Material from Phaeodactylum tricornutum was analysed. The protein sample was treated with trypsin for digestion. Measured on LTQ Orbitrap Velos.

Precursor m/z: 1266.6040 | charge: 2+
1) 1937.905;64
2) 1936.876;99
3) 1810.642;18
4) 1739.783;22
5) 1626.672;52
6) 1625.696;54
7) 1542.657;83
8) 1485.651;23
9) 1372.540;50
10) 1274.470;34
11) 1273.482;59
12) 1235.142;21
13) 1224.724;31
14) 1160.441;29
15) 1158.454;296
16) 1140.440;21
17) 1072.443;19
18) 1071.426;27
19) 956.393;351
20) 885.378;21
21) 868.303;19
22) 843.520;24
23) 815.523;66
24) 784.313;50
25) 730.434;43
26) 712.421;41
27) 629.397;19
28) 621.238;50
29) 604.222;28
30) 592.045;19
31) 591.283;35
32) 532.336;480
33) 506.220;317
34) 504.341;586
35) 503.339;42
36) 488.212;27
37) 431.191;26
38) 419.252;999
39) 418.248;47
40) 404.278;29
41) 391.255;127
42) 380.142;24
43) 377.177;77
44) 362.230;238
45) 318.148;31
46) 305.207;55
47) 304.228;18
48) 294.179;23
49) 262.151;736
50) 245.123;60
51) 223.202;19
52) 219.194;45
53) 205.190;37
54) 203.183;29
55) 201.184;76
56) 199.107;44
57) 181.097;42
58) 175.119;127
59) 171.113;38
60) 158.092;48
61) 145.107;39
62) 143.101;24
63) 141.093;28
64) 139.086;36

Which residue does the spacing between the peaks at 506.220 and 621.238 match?
A gap of 115.018 fits aspartate (D), residue mass 115.027.

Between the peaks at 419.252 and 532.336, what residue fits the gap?
A gap of 113.084 fits leucine or isoleucine (L/I), residue mass 113.084.

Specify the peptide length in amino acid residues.
Residues: 21.

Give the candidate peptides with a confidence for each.
[+304.2054]-GGIPTIM[+15.9949]GLVDSDATYDEDSR
Probability correct: 99%

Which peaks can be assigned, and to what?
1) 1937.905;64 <?>
2) 1936.876;99 <y18-CH4SO>
3) 1810.642;18 <?>
4) 1739.783;22 <?>
5) 1626.672;52 <?>
6) 1625.696;54 <y15-CH4SO>
7) 1542.657;83 <y14>
8) 1485.651;23 <y13>
9) 1372.540;50 <y12>
10) 1274.470;34 <?>
11) 1273.482;59 <y11>
12) 1235.142;21 <?>
13) 1224.724;31 <?>
14) 1160.441;29 <?>
15) 1158.454;296 <y10>
16) 1140.440;21 <y10-H2O>
17) 1072.443;19 <?>
18) 1071.426;27 <y9>
19) 956.393;351 <y8>
20) 885.378;21 <?>
21) 868.303;19 <?>
22) 843.520;24 <b6>
23) 815.523;66 <a6>
24) 784.313;50 <y6>
25) 730.434;43 <b5>
26) 712.421;41 <b5-H2O>
27) 629.397;19 <b4>
28) 621.238;50 <y5>
29) 604.222;28 <y5-NH3>
30) 592.045;19 <?>
31) 591.283;35 <?>
32) 532.336;480 <b3>
33) 506.220;317 <y4>
34) 504.341;586 <a3>
35) 503.339;42 <?>
36) 488.212;27 <y4-H2O>
37) 431.191;26 <?>
38) 419.252;999 <b2>
39) 418.248;47 <?>
40) 404.278;29 <?>
41) 391.255;127 <a2>
42) 380.142;24 <internal-TYD>
43) 377.177;77 <y3>
44) 362.230;238 <b1>
45) 318.148;31 <internal-IM[+15.9949]G>
46) 305.207;55 <?>
47) 304.228;18 <?>
48) 294.179;23 <?>
49) 262.151;736 <y2>
50) 245.123;60 <y2-NH3>
51) 223.202;19 <?>
52) 219.194;45 <?>
53) 205.190;37 <?>
54) 203.183;29 <?>
55) 201.184;76 <?>
56) 199.107;44 <internal-PT>
57) 181.097;42 <internal-PT-H2O>
58) 175.119;127 <y1>
59) 171.113;38 <internal-GI>
60) 158.092;48 <y1-NH3>
61) 145.107;39 <?>
62) 143.101;24 <?>
63) 141.093;28 <?>
64) 139.086;36 <?>

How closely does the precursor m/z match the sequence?
With a calculated m/z of 1266.6075, the error comes to -2.8 ppm.

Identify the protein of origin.
Uncharacterized protein (PHATRDRAFT_54686, B7G2A6), residues 464 to 484.